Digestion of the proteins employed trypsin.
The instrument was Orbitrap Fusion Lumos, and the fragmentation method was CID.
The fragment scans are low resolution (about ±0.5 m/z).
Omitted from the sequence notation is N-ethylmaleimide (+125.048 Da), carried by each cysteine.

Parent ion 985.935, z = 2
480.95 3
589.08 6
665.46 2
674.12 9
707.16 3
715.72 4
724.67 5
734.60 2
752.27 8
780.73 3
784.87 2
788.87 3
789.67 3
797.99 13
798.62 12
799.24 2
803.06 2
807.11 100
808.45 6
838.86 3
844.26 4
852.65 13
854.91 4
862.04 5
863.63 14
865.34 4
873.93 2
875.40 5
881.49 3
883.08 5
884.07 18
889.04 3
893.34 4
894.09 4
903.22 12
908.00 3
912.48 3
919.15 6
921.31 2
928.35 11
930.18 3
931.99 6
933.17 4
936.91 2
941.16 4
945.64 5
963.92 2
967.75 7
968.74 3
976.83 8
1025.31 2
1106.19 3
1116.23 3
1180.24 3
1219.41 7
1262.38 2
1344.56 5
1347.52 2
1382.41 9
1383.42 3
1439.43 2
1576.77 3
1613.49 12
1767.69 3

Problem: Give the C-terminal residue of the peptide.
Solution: F = phenylalanine.

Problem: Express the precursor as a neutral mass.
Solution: 1969.855 Da, calculated as (m/z − 1.00728) × 2.

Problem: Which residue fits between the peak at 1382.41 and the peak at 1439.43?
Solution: Measured gap 57.02 versus residue mass 57.02: a match to glycine (G).

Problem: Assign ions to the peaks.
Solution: 589.08 y5 | 752.27 y6 | 798.62 y14-H2O²⁺ or y14-NH3²⁺ | 807.11 y14²⁺ | 852.65 b15²⁺ | 863.63 y15²⁺ | 865.34 y7 | 903.22 b16²⁺ | 928.35 y16²⁺ | 976.83 parent-H2O²⁺ | 1106.19 b10 | 1219.41 b11 | 1344.56 y11 | 1382.41 b12 | 1383.42 b12 13C | 1439.43 b13 | 1613.49 y14

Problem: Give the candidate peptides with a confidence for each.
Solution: DEIPGDNNHNLYGHQTF, secure, 99%